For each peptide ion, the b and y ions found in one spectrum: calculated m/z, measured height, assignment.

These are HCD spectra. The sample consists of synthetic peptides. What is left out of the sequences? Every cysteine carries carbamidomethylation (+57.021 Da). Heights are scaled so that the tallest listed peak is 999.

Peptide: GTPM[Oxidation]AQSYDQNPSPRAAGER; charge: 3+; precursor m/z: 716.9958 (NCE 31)
  159.0764 20 b_2
  175.1190 64 y_1
  181.0951 98 y_3++
  252.1323 22 y_5++
  256.1292 6 b_3
  378.7092 13 y_7++
  470.7516 67 y_9++
  527.7731 40 y_10++
  591.8024 454 y_11++
  649.3158 140 y_12++
  730.8475 255 y_13++
  774.3635 766 y_14++
  838.3928 427 y_15++
  873.9113 999 y_16++
  947.4290 294 y_17++
  995.9554 105 y_18++

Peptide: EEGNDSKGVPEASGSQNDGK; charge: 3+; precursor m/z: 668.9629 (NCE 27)
  204.1343 64 y_2
  259.0925 101 b_2
  396.6778 58 y_8++
  433.2041 56 y_4
  545.2440 999 y_11++
  648.2947 73 y_6
  705.3162 296 y_7
  788.3659 67 y_16++
  792.3483 336 y_8
  863.3854 274 y_9
  873.8981 324 y_18++
  916.4007 311 b_9
  992.4279 66 y_10
  1089.4807 210 y_11

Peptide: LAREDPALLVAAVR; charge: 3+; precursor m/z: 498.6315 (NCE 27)
  175.1190 58 y_1
  185.1284 3 b_2
  208.6344 3 y_4++
  258.1686 64 y_5++
  274.1874 36 y_2
  293.1532 19 b_5++
  314.7107 33 y_6++
  341.2296 11 b_3
  341.6796 95 b_6++
  345.2245 227 y_3
  371.2527 9 y_7++
  377.1981 122 b_7++
  416.2616 916 y_4
  433.7402 271 b_8++
  455.2976 4 y_9++
  470.2722 4 b_4
  490.2822 150 b_9++
  515.3300 999 y_5
  539.8164 28 b_10++
  575.3350 7 b_11++
  585.2991 156 b_5
  628.4141 507 y_6
  655.3830 3 y_12++
  682.3519 61 b_6
  741.4981 149 y_7
  753.3890 684 b_7
  812.5353 10 y_8
  866.4730 779 b_8
  909.5880 3 y_9
  979.5571 254 b_9

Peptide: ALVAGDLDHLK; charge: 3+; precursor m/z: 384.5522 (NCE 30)
  147.1128 189 y_1
  185.1284 572 b_2
  260.1969 117 y_2
  284.1969 91 b_3
  313.1870 80 y_5++
  370.7005 140 y_6++
  397.2558 352 y_3
  399.2112 366 y_7++
  434.7298 433 y_8++
  512.2827 212 y_4
  625.3668 396 y_5
  740.3937 245 y_6
  797.4152 999 y_7
  868.4523 702 y_8

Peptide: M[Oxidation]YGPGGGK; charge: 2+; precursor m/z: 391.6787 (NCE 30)
  147.1128 115 y_1
  204.1343 91 y_2
  208.1186 54 y_5++
  236.6293 9 y_6++
  261.1557 116 y_3
  311.1060 145 b_2
  318.1772 171 y_4
  368.1275 75 b_3
  415.2299 689 y_5
  472.2514 999 y_6
  635.3148 291 y_7

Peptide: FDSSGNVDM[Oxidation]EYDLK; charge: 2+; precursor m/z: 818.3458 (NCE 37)
  147.1128 470 y_1
  260.1969 813 y_2
  263.1026 999 b_2
  350.1347 146 b_3
  375.2238 425 y_3
  437.1667 14 b_4
  538.2871 518 y_4
  608.2311 64 b_6
  667.3297 240 y_5
  814.3651 205 y_6
  929.3921 301 y_7
  1028.4604 109 y_8
  1142.5034 35 y_9
  1199.5249 54 y_10
  1286.5569 19 y_11

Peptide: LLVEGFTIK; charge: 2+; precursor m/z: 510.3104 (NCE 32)
  147.1128 100 y_1
  227.1754 392 b_2
  260.1969 58 y_2
  326.2438 15 b_3
  361.2445 96 y_3
  397.2263 38 y_7++
  508.3130 14 y_4
  565.3344 244 y_5
  694.3770 402 y_6
  793.4454 999 y_7
  906.5295 186 y_8

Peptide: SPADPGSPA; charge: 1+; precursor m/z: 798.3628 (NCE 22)
  187.1077 51 y_2
  371.1561 94 b_4
  428.2140 878 y_5
  468.2089 32 b_5
  525.2303 60 b_6
  543.2409 116 y_6
  612.2624 999 b_7
  614.2780 20 y_7
  709.3151 33 b_8
  711.3308 21 y_8

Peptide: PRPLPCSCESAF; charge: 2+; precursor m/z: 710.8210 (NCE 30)
  166.0863 673 y_1
  237.1234 316 y_2
  254.1611 830 b_2
  324.1554 52 y_3
  351.2139 20 b_3
  361.1943 45 b_6++
  404.7104 58 b_7++
  453.1980 22 y_4
  464.2980 999 b_4
  484.7257 128 b_8++
  549.2469 402 b_9++
  561.3508 75 b_5
  592.7630 662 b_10++
  628.2816 166 b_11++
  721.3814 203 b_6
  808.4134 223 b_7
  957.3441 219 y_8
  968.4441 89 b_8
  1097.4867 393 b_9
  1167.4810 237 y_10
  1184.5187 173 b_10
  1255.5558 236 b_11
  1323.5820 25 y_11

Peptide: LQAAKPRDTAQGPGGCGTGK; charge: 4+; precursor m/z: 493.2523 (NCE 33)
  147.1128 166 y_1
  204.1343 128 y_2
  242.1499 446 b_2
  305.1819 103 y_3
  313.1870 188 b_3
  362.2034 264 y_4
  367.1685 944 y_8++
  394.2193 149 b_11+++
  395.6793 198 y_9++
  522.2341 170 y_5
  526.7960 217 b_10++
  579.2555 274 y_6
  590.8253 176 b_11++
  619.3360 498 b_12++
  636.2770 999 y_7
  733.3298 308 y_8
  790.3512 254 y_9

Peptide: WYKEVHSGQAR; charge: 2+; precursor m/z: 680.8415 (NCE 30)
  175.1190 83 y_1
  246.1561 26 y_2
  350.1499 151 b_2
  377.7014 26 y_7++
  431.2361 132 y_4
  442.2227 31 y_8++
  478.2449 51 b_3
  506.2701 999 y_9++
  518.2681 347 y_5
  587.8018 484 y_10++
  607.2875 244 b_4
  655.3270 745 y_6
  706.3559 146 b_5
  754.3954 550 y_7
  843.4148 108 b_6
  883.4380 727 y_8
  930.4468 29 b_7
  1011.5330 536 y_9
  1174.5963 88 y_10